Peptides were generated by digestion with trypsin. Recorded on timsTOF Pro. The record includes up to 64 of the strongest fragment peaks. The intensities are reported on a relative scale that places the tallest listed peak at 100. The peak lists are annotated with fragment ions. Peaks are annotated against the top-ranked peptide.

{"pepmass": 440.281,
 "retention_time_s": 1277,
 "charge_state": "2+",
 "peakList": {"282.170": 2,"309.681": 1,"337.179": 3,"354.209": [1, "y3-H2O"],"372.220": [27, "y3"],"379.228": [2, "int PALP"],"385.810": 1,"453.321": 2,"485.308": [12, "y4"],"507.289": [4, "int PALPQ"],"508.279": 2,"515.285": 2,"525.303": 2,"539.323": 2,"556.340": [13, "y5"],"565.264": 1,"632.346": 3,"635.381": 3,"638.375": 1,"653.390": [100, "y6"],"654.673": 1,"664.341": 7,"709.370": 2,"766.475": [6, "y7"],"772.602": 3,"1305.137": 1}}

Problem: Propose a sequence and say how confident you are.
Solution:
* ILPALPQK - 0.99

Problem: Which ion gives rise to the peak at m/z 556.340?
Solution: mz=556.340; ion=y5; description=the last 5 residues (ALPQK), charge 1+